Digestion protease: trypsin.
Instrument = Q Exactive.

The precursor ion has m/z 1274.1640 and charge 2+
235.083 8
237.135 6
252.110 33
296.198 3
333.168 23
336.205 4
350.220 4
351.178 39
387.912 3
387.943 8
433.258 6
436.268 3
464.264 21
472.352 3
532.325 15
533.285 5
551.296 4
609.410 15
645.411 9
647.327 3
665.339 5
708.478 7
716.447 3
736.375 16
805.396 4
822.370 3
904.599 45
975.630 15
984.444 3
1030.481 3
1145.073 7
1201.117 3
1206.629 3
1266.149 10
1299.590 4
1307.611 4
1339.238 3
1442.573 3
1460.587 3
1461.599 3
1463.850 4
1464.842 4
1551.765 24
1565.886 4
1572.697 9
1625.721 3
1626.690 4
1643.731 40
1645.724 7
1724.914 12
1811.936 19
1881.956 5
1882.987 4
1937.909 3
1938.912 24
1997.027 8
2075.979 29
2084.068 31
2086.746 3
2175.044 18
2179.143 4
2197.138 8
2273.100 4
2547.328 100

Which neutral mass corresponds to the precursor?
2546.313 Da = 2 × (m/z − 1.00728).

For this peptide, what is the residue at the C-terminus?
K = lysine.

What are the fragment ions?
472.352: y4, 609.410: y5, 708.478: y6, 904.599: y8, 975.630: y9, 1463.850: y13, 1724.914: y15, 1811.936: y16, 1882.987: y17, 1997.027: y18, 2084.068: y19, 2197.138: y20, 252.110: b2, 351.178: b3, 464.264: b4, 551.296: b5, 665.339: b6, 736.375: b7, 1299.590: b12, 1572.697: b14, 1643.731: b15, 822.370: b15(2+), 1938.912: b18, 2075.979: b19, 2175.044: b20, 1201.117: b22(2+), 2179.143: y20-18, 235.083: b2-17, 333.168: b3-18, 533.285: b5-18, 647.327: b6-18, 805.396: b8-18, 1442.573: b13-17, 1625.721: b15-18, 1626.690: b15-17, 436.268: a4, 2547.328: precursor, 237.135: int. VH, 296.198: int. PVV, 336.205: int. VVH, 350.220: int. HVI, 433.258: int. PVVH, 532.325: int. PVVHV, 645.411: int. PVVHVI, 1464.842: y13 M+1

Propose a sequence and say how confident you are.
  HNVISNASC[+57.0215]TTNC[+57.0215]LAPVVHVILK (99%)

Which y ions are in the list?
y4, y5, y6, y8, y9, y13, y15, y16, y17, y18, y19 and y20.

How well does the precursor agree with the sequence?
Taking 1274.1622 as the calculated m/z, the error equals +1.5 ppm.